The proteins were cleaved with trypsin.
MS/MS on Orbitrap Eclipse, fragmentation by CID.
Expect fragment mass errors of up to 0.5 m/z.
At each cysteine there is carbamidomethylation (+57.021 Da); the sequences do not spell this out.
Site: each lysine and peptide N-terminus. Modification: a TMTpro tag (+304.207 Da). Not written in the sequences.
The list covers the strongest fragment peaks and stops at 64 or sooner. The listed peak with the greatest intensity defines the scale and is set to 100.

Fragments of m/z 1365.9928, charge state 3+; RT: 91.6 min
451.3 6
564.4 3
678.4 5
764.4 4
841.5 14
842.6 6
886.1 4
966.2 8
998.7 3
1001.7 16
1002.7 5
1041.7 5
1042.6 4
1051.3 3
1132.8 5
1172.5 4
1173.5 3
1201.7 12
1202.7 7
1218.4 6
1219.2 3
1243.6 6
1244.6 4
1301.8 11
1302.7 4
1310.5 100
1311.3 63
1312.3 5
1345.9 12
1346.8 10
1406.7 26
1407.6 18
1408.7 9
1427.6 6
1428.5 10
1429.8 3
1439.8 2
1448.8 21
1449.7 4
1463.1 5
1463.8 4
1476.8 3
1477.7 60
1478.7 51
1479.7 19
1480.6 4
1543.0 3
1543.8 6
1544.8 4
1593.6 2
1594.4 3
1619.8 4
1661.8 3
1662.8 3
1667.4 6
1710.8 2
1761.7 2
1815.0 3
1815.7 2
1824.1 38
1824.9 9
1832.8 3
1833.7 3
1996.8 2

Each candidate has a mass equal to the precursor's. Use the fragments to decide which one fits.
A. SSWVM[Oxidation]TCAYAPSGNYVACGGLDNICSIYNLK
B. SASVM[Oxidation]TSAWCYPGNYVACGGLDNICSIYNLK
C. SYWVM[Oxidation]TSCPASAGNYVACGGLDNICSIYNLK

Option: A; peptide: SSWVM[Oxidation]TCAYAPSGNYVACGGLDNICSIYNLK. Count the b and y ions that match: 27 for A, 16 for B and 16 for C.

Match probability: 99%
Assigned peaks: y2 at 564.4; y3 at 678.4; b4 at 764.4; y4 at 841.5; y4 M+1 at 842.6; y13++ at 886.1; y14++ at 966.2; b15++ at 998.7; y15++ at 1001.7; y6 at 1041.7; y6 M+1 at 1042.6; y16++ at 1051.3; y17++ at 1132.8; b7 at 1172.5; b7 M+1 at 1173.5; y7 at 1201.7; y7 M+1 at 1202.7; y19++ at 1218.4; b8 at 1243.6; b8 M+1 at 1244.6; y21-NH3++ at 1301.8; y21++ at 1310.5; y22++ at 1345.9; b9 at 1406.7; b9 M+1 at 1407.6; b10 at 1477.7; b10 M+1 at 1478.7; y25++ at 1543.0; y10 at 1543.8; y10 M+1 at 1544.8; y26++ at 1593.6; b12 at 1661.8; b12 M+1 at 1662.8; b14-NH3 at 1815.7; b14 at 1832.8; b14 M+1 at 1833.7